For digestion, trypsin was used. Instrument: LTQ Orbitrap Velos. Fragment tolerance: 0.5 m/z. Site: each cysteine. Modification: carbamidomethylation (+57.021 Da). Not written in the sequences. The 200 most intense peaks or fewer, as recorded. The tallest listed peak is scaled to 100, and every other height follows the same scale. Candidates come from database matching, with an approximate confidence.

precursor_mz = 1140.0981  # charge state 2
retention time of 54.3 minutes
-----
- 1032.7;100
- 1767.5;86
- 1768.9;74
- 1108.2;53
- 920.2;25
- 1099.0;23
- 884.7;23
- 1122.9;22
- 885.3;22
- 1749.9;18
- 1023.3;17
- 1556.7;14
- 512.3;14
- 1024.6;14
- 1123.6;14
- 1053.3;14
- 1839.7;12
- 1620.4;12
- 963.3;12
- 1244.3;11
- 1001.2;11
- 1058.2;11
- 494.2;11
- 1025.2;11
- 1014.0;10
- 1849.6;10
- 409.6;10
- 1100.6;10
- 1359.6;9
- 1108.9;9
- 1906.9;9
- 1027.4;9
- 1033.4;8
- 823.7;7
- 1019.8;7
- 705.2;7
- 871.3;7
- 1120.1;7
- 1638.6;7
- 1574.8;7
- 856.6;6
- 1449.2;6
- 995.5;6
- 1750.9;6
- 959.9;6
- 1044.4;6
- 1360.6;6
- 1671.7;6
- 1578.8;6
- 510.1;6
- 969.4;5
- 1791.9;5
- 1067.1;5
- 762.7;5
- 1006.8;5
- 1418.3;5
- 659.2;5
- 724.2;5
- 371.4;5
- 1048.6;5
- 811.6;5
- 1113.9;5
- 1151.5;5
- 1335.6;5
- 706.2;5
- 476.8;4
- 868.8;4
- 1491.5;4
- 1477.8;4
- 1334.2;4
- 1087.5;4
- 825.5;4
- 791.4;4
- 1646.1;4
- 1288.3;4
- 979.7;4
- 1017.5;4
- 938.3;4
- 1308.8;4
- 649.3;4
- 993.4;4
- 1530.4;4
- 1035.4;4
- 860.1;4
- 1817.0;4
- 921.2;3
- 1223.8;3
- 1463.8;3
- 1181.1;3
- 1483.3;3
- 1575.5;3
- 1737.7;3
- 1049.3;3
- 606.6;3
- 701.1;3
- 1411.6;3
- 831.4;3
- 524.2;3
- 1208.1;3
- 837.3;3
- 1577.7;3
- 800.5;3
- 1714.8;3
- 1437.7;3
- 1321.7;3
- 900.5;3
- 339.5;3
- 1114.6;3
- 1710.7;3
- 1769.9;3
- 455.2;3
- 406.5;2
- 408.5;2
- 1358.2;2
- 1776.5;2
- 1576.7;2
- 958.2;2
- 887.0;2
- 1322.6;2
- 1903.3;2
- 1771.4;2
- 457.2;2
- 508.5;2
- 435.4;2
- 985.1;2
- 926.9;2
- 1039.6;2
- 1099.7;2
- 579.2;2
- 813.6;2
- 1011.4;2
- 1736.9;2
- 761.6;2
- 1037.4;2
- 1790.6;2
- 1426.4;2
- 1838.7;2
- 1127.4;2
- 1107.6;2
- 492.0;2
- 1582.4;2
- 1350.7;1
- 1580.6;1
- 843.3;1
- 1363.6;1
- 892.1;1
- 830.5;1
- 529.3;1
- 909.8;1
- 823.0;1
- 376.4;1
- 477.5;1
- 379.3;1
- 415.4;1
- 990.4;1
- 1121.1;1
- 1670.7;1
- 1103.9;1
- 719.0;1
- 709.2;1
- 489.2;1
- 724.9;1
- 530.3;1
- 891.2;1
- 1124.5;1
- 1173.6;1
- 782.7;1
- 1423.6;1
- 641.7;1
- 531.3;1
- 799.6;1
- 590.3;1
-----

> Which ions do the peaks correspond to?
y6 701.1
y9 +VDE 1044.4
y11 +AE 1244.3
y12 +D 1359.6
y16 1767.5
y16++ 884.7
y19++ +PKA 1032.7
b5 512.3
b9 920.2
b10 +D 1035.4
y9-NH3 1027.4
y19-H2O++ 1023.3
b5-H2O 494.2
b9 isotope 921.2
y12 isotope 1360.6

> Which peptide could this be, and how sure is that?
SQPKAPPVDDAEVDELVLQTK
Assignment confidence: high
Other possibilities: none in contention

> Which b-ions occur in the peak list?
b5, b9 and b10.

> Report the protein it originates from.
Tyrosine-protein kinase BAZ1B (BAZ1B, Q9UIG0), residues 1315 to 1335.